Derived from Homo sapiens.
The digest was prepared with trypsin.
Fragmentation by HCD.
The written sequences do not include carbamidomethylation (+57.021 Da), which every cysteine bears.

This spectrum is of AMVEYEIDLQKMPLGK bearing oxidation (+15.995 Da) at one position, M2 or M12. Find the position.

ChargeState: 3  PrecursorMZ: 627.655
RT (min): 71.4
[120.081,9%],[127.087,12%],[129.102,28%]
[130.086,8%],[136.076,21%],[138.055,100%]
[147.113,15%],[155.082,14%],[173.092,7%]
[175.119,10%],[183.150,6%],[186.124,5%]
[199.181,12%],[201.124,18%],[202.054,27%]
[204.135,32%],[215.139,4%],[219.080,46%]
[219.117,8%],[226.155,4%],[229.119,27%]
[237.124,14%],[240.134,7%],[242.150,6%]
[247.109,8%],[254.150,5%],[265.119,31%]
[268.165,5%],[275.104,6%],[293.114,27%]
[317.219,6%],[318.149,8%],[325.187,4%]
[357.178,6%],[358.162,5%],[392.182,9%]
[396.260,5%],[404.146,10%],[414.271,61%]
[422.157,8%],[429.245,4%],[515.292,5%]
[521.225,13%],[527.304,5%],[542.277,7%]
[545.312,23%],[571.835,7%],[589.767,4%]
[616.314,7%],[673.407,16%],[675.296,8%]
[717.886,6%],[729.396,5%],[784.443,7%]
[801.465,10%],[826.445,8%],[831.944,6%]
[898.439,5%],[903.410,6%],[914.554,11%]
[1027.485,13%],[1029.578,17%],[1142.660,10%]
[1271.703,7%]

Placement on M2 fits b2 at 219.080, y5 at 545.312 and y9 at 1029.578; placement on M12 does not. The modified site is M2, giving AM[Oxidation]VEYEIDLQKMPLGK.

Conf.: secure
Assignments: y1-H2O at 129.102, y1-NH3 at 130.086, imm(Y) at 136.076, y1 at 147.113, b2-CH4SO at 155.082, y2-H2O at 186.124, y2 at 204.135, b2 at 219.080, b3-CH4SO at 254.150, int(PLG) at 268.165, y3 at 317.219, b3 at 318.149, int(DLQ) at 357.178, int(EID) at 358.162, int(VEY) at 392.182, y4-H2O at 396.260, int(EYE-H2O) at 404.146, y4 at 414.271, int(EYE) at 422.157, y9^2 at 515.292, int(VEYE) at 521.225, y5 at 545.312, y10^2 at 571.835, y6 at 673.407, b6-CH4SO at 675.296, y12^2 at 717.886, y7-NH3 at 784.443, y7 at 801.465, y14^2 at 831.944, b8-CH4SO at 903.410, y8 at 914.554, y9 at 1029.578, y10 at 1142.660, y11 at 1271.703